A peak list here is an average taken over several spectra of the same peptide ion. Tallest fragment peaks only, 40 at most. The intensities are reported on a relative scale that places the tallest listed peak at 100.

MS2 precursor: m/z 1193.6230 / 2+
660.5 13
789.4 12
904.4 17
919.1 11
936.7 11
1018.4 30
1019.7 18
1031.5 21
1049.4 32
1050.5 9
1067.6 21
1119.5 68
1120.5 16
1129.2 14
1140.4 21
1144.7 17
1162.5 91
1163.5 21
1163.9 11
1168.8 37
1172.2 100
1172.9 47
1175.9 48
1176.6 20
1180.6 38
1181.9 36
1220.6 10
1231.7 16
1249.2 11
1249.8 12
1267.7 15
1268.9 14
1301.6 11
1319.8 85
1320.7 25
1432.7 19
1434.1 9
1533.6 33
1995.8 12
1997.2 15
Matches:
1) TFESQFLTLLSTNDESSLILK (confidence 90%)
Mods: none
Molecular formula: C107H172N24O37
Share of listed intensity explained: 50%
Species: Schizosaccharomyces pombe
Residues the ladder does not order: T1-L7, E15-K21
Peak labels: 789.4 -> y(7); 904.4 -> y(8); 1018.4 -> y(9); 1119.5 -> y(10); 1319.8 -> y(12); 1432.7 -> y(13); 1533.6 -> y(14); 1067.6 -> b(9); 1180.6 -> b(10); 1267.7 -> b(11); 1301.6 -> y(12)-H2O; 1049.4 -> b(9)-H2O; 1162.5 -> b(10)-H2O; 1995.8 -> b(18)-H2O; 660.5 -> y(6) or y(12)++; 1120.5 -> y(10) 13C; 1320.7 -> y(12) 13C

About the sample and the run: Source organism: Schizosaccharomyces pombe. Ion dissociation was performed by CID. Fragments were measured at unit resolution, so match them within 0.5 m/z.